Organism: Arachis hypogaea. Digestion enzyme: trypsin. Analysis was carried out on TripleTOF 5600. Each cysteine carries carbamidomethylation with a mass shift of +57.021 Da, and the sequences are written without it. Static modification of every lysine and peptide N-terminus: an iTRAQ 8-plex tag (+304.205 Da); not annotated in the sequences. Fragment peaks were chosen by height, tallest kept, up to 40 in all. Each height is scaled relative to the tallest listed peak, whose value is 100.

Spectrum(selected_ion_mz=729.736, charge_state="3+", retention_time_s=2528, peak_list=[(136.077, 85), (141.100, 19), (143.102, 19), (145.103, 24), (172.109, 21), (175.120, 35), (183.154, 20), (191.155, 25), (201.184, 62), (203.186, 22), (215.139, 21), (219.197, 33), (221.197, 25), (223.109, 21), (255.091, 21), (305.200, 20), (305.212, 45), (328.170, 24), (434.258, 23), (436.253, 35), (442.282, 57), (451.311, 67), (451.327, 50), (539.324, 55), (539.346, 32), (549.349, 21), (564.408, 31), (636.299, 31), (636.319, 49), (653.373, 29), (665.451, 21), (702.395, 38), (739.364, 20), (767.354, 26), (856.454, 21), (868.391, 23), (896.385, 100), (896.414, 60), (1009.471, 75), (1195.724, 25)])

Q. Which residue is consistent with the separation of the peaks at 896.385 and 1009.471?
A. The residue mass of leucine or isoleucine (L/I) is 113.084, which matches the gap of 113.086.

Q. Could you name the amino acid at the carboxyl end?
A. Lysine (K)

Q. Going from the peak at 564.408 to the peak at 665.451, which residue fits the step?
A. Gap: 101.043 | Match: threonine (T) | Residue mass: 101.048

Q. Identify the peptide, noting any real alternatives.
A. ESDMEILEGTITLK 99%

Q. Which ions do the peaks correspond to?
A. 305.212 [tag ion] | 434.258 [b1] | 451.311 [y1] | 564.408 [y2] | 636.319 [b3] | 665.451 [y3] | 739.364 [a4] | 767.354 [b4] | 896.385 [b5] | 1009.471 [b6]

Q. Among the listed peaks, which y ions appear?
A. y1, y2 and y3.

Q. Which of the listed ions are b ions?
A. b1, b3, b4, b5 and b6.

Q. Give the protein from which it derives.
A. Enoyl reductase (ER) domain-containing protein (Ahy_A02g009938, A0A445EIQ5), residues 22 to 35.